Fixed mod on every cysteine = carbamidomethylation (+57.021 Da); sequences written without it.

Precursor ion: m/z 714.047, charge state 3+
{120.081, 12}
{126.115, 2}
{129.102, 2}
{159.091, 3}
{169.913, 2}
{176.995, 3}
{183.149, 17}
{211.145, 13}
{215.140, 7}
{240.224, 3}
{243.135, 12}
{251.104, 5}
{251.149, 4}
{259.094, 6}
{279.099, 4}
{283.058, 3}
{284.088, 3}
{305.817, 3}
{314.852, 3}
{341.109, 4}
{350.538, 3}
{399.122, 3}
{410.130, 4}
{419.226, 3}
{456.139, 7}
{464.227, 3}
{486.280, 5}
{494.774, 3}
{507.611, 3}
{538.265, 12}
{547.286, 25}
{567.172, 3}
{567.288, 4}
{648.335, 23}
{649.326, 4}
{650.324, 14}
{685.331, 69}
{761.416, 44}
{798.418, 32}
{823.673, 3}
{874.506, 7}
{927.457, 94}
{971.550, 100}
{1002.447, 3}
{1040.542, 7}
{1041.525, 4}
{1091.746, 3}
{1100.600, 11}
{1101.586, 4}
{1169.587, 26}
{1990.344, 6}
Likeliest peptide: HISEAFIEIEPILTGAGNTK
Estimated probability: 0.99
Modifications: none
Chemical formula: C96H154N24O31
Share of listed intensity explained: 82%
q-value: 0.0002
Measured neutral mass: 2139.119 Da
Identified fragments: 419.226 (y4), 547.286 (y6), 648.335 (y7), 761.416 (y8), 874.506 (y9), 971.550 (y10), 486.280 (y10^2), 1100.600 (y11), 251.149 (b2), 538.265 (b5), 685.331 (b6), 798.418 (b7), 927.457 (b8), 464.227 (b8^2), 1040.542 (b9), 1169.587 (b10), 129.102 (y1-H2O), 183.149 (internal PI-CO), 211.145 (internal PI), 215.140 (internal LT), 243.135 (internal IE), 120.081 (immonium F)

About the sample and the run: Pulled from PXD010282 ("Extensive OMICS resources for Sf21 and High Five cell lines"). The study covers Spodoptera frugiperda and Trichoplusia ni. Sample conditions: strain: High Five; material: cells; extract: tryptic peptides, high pH reversed-phase prefractionated; method: MaxQuant Andromeda peak list, HCD FTMS. Digestion was done with trypsin. The peak lists were processed by MaxQuant, which moves fragments of known charge to their 1+ m/z.